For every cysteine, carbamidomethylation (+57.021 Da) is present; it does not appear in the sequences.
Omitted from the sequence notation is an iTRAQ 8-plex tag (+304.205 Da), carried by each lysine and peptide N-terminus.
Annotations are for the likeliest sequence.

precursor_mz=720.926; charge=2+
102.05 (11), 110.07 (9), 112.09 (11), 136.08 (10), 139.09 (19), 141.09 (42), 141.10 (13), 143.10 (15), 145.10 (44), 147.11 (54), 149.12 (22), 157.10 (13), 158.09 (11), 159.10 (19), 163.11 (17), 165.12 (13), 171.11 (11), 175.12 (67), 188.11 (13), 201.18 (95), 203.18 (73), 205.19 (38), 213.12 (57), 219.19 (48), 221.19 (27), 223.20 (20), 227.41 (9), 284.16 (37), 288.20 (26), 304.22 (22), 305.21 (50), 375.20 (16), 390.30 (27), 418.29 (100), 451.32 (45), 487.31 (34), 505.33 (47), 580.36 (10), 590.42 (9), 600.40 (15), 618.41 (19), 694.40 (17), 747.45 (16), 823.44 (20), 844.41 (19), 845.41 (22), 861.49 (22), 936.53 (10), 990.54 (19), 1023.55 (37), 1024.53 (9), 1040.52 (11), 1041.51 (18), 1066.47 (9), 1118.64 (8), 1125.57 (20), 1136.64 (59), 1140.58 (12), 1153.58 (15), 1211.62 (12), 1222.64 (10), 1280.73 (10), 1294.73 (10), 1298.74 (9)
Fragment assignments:
y1 +K 451.32
y2 +E 580.36
y3 +N 694.40
y4 +E 823.44
y5 +I 936.53
y6 +S 1023.55
b1 +I 418.29
b2 +S 505.33
b3 +I 618.41
b4 +E 747.45
b5 +N 861.49
b6 +E 990.54
b2-H2O 487.31
b3-H2O 600.40
a1 390.30
a3 590.42
immonium E 102.05
tag ion 305.21
Proposed peptide: ISIENEK
P(correct): 50%
Competing matches: LSLENEK [50%]
The sequence fits with Ile and with Leu.
Measured neutral mass: 1439.837 Da

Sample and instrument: The biological source of the sample is Capra hircus. Sample details: strain: Anhui white goat; material: ovary; itraq mix: prepubertal and pubertal ovaries. Proteins were cut into peptides with trypsin. Instrument used: Q Exactive HF.